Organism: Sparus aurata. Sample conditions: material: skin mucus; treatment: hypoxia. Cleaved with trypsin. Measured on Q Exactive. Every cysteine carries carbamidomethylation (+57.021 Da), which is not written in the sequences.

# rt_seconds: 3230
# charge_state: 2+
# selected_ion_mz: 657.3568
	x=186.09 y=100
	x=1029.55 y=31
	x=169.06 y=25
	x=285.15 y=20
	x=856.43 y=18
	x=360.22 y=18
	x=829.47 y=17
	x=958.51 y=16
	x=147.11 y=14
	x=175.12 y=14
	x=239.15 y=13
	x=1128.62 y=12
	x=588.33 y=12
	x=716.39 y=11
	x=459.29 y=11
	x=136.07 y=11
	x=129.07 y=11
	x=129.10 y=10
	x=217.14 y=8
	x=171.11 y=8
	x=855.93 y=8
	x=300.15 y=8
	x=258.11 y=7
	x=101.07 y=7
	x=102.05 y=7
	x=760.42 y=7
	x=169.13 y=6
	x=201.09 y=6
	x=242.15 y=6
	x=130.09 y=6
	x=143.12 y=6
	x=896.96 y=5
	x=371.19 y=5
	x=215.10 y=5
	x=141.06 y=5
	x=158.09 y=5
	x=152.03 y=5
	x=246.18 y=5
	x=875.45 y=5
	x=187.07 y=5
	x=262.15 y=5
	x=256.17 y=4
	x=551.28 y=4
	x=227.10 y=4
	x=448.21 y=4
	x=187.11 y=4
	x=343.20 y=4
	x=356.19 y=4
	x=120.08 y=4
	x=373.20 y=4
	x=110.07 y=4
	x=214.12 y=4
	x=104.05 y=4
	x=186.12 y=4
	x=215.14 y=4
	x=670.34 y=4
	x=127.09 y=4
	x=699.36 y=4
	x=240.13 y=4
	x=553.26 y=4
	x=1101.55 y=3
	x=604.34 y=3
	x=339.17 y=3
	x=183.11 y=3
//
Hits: {"GQVAELQEVNVK": "99%"}
Formula: C56H96N16O20
Monoisotopic mass: 1312.6987 Da
Mass error: +0.3 ppm
Matched intensity: 67%
Backbone bonds with an ion: 10 of 11
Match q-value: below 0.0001
From protein: Early endosome antigen 1 (EEA1, A0A671X967)
Location: 966-977
Peak identities:
147.11 → y1
246.18 → y2
360.22 → y3
459.29 → y4
588.33 → y5
716.39 → y6
829.47 → y7
958.51 → y8
1029.55 → y9
1128.62 → y10
186.09 → b2
285.15 → b3
356.19 → b4
129.10 → y1-H2O
130.09 → y1-NH3
343.20 → y3-NH3
699.36 → y6-NH3
169.06 → b2-NH3
339.17 → b4-NH3
158.09 → a2
143.12 → int VA-CO
171.11 → int VA
186.12 → int VN-CO
201.09 → int AE
214.12 → int VN
242.15 → int LQ
258.11 → int QE
300.15 → int VAE
371.19 → int ELQ
101.07 → imm. Q
102.05 → imm. E